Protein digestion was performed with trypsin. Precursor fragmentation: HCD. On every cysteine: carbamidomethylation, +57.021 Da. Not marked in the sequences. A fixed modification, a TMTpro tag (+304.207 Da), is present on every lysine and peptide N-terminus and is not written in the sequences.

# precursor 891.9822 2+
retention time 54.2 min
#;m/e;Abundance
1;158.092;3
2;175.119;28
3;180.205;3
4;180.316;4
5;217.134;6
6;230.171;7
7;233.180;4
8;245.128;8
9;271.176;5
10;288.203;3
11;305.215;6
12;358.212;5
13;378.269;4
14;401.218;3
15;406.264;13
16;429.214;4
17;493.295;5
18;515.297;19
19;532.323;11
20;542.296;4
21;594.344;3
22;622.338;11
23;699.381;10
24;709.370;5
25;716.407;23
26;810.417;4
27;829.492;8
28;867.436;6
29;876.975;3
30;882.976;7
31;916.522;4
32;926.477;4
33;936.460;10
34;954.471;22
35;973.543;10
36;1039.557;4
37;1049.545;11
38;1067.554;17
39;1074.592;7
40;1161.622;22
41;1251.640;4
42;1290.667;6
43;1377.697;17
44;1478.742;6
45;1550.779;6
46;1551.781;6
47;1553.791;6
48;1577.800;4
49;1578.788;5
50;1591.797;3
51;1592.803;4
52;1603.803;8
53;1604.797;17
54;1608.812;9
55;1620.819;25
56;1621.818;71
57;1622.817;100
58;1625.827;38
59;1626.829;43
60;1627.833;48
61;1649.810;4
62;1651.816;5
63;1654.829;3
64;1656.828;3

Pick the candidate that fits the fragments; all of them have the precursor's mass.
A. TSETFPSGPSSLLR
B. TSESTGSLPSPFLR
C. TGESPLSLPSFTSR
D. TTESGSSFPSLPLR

B, TSESTGSLPSPFLR. Matched b and y ion counts: 9 for A, 20 for B, 4 for C and 9 for D.

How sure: confident, 99%
Peak assignments: 175.119 (y1) | 716.407 (y6) | 1161.622 (y11) | 954.471 (b7) | 515.297 (y4-NH3) | 1377.697 (y13) | 1067.554 (b8) | 406.264 (b1) | 532.323 (y4) | 622.338 (b3) | 1049.545 (b8-H2O) | 973.543 (y9) | 936.460 (b7-H2O) | 699.381 (y6-NH3) | 829.492 (y7) | 1074.592 (y10) | 882.976 (prec-H2O++) | 867.436 (b6) | 1290.667 (y12) | 305.215 (whole tag) | 271.176 (y2-NH3) | 493.295 (b2) | 358.212 (PFL internal) | 709.370 (b4) | 916.522 (y8) | 810.417 (b5) | 429.214 (PSPF internal) | 1251.640 (b10) | 378.269 (a1) | 926.477 (a7) | 542.296 (PSPFL internal) | 1039.557 (a8) | 594.344 (a3) | 158.092 (y1-NH3) | 288.203 (y2)